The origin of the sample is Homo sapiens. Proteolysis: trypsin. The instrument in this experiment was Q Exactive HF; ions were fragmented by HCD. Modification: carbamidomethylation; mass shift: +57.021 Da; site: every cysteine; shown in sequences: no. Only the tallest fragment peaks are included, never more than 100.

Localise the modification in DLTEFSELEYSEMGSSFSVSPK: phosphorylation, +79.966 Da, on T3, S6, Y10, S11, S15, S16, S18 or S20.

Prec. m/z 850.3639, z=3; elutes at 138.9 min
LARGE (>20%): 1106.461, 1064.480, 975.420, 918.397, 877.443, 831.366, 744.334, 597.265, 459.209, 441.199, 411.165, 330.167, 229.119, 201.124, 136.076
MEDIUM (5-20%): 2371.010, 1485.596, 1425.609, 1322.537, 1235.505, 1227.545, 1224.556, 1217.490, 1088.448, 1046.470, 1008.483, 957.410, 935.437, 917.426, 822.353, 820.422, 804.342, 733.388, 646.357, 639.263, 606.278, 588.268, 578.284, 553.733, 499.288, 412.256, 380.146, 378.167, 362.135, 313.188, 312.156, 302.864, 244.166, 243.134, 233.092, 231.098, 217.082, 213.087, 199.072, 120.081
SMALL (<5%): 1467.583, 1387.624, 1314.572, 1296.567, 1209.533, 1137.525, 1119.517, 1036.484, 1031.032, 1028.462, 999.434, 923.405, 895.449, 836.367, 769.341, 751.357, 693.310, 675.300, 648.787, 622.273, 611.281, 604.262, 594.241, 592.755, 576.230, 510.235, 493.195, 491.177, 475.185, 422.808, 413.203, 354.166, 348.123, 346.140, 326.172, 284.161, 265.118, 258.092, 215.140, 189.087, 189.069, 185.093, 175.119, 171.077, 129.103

S20, not S18, is consistent with y3 at 411.165 and y4 at 510.235. When tested against y3 at 411.165, y5 at 597.265 and y6 at 744.334, the placement at S20 holds and the placement at S16 does not. There is a fit between y3 at 411.165, y6 at 744.334 and y7 at 831.366 and S20, and none between y3 at 411.165, y6 at 744.334 and y7 at 831.366 and S15. Position of the modification: S20. Written out: DLTEFSELEYSEMGSSFSVS[+79.9663]PK.

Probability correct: 99%
Peaks accounted for: 120.08 -> F immonium; 129.10 -> y1-H2O; 136.08 -> Y immonium; 189.07 -> internal MG; 189.09 -> internal SE-CO; 199.07 -> internal SE-H2O; 201.12 -> a2; 213.09 -> internal TE-H2O; 215.14 -> internal LT; 217.08 -> internal SE; 229.12 -> b2; 231.10 -> internal TE; 243.13 -> internal EL; 244.17 -> y2; 312.16 -> b3-H2O; 313.19 -> y3-H3PO4; 330.17 -> b3; 348.12 -> internal SEM; 362.14 -> internal EYS-H2O; 378.17 -> internal TEF; 380.15 -> internal EYS; 411.17 -> y3; 412.26 -> y4-H3PO4; 441.20 -> b4-H2O; 459.21 -> b4; 493.20 -> internal EFSE; 499.29 -> y5-H3PO4; 510.24 -> y4; 553.73 -> y10++; 578.28 -> a5; 588.27 -> b5-H2O; 597.27 -> y5; 606.28 -> b5; 646.36 -> y6-H3PO4; 675.30 -> b6-H2O; 693.31 -> b6; 733.39 -> y7-H3PO4; 744.33 -> y6; 804.34 -> b7-H2O; 820.42 -> y8-H3PO4; 822.35 -> b7; 831.37 -> y7; 877.44 -> y9-H3PO4; 917.43 -> b8-H2O; 918.40 -> y8; 935.44 -> b8; 957.41 -> y9-H2O; 975.42 -> y9; 1008.48 -> y10-H3PO4; 1036.48 -> a9; 1046.47 -> b9-H2O; 1064.48 -> b9; 1088.45 -> y10-H2O; 1106.46 -> y10; 1137.53 -> y11-H3PO4; 1209.53 -> b10-H2O; 1217.49 -> y11-H2O; 1224.56 -> y12-H3PO4; 1227.55 -> b10; 1235.51 -> y11; 1296.57 -> b11-H2O; 1314.57 -> b11; 1322.54 -> y12; 1387.62 -> y13-H3PO4; 1425.61 -> b12-H2O; 1467.58 -> y13-H2O; 1485.60 -> y13